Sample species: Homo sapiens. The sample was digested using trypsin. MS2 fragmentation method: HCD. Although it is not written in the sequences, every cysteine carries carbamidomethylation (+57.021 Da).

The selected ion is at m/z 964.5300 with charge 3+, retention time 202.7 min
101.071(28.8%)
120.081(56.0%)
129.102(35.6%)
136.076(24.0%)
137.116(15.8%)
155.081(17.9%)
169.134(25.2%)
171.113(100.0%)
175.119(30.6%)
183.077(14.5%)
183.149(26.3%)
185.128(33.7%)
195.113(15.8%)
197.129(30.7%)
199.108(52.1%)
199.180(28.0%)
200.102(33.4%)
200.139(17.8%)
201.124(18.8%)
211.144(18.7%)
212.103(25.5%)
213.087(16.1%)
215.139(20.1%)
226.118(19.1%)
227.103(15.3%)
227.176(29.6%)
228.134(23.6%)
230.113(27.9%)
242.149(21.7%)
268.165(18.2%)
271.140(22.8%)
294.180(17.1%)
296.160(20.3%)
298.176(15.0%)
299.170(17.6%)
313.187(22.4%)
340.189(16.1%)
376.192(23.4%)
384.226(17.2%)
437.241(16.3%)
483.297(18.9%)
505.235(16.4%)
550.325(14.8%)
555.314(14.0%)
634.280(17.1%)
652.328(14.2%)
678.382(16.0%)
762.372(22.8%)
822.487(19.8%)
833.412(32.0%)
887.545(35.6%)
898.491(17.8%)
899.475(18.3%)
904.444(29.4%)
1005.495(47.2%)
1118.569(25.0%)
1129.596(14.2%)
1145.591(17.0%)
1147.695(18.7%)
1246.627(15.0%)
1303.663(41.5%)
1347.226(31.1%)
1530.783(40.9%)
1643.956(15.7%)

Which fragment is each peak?
m/z 175.119: y1 +R
m/z 376.192: y4 +SGG
m/z 505.235: y5 +E
m/z 634.280: y6 +E
m/z 762.372: y7 +K
m/z 833.412: y8 +A
m/z 904.444: y9 +A
m/z 1005.495: y10 +T
m/z 1118.569: y11 +L
m/z 1246.627: y12 +Q
m/z 1303.663: y13 +G
m/z 652.328: y13 2+
m/z 1530.783: y16 +GGI
m/z 1347.226: y27 2+
m/z 898.491: y27 3+
m/z 199.108: b2 +TP
m/z 296.160: b3 +P
m/z 171.113: a2
m/z 268.165: a3
m/z 228.134: internal-AVG
m/z 299.170: internal-IGQ
m/z 340.189: internal-PEL
m/z 437.241: internal-PPEL
m/z 550.325: internal-PPELL
m/z 678.382: internal-PPELLQ
m/z 101.071: immonium Q

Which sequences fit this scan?
#1 TPPPELLQTLTAVGGIGQLTAAKEESGGR (high)